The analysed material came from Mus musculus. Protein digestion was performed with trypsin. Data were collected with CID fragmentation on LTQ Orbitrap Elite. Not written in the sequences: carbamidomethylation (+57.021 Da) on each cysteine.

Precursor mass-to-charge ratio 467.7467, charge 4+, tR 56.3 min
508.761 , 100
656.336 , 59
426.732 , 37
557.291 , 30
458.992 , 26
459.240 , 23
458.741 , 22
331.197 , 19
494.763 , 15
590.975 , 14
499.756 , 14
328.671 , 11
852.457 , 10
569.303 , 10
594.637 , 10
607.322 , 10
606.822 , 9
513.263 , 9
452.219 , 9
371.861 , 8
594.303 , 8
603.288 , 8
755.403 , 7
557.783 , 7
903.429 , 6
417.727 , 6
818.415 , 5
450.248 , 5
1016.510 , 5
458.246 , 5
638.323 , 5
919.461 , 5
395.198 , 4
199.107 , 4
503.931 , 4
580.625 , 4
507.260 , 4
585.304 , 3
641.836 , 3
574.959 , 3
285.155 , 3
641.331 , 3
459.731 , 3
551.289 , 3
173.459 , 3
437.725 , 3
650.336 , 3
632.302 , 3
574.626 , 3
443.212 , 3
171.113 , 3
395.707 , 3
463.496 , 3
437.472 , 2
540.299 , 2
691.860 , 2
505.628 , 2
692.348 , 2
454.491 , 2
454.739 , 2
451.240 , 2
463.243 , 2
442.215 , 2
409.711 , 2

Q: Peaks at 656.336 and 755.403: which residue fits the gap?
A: The residue matching the gap of 99.067 is valine (V), residue mass 99.068.

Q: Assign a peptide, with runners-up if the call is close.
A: PTYRSPSGGLPVSTHPSK
ID confidence: firm

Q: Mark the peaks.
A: a2 171.113, b2 199.107, y5²⁺ 285.155, y6²⁺ 328.671, y3 331.197, b7²⁺ 395.198, y8-H2O²⁺ 417.727, y8²⁺ 426.732, b9-H2O²⁺ 443.212, y4-H2O 450.248, b9²⁺ 452.219, precursor-H2O⁴⁺ 463.243, precursor-H2O⁴⁺+i 463.496, b10-H2O²⁺ 499.756, b10²⁺ 508.761, b15³⁺ 513.263, y11²⁺ 540.299, y5-H2O 551.289, b11²⁺ 557.291, y5 569.303, b17³⁺ 574.626, b17³⁺+i 574.959, y17³⁺ 590.975, b12²⁺ 606.822, b12²⁺+i 607.322, y6-H2O 638.323, b13-H2O²⁺ 641.331, b13-H2O²⁺+i 641.836, b13²⁺ 650.336, y6 656.336, b14-H2O²⁺ 691.860, b14-NH3²⁺ 692.348, y7 755.403, y8 852.457, b9 903.429, b10 1016.510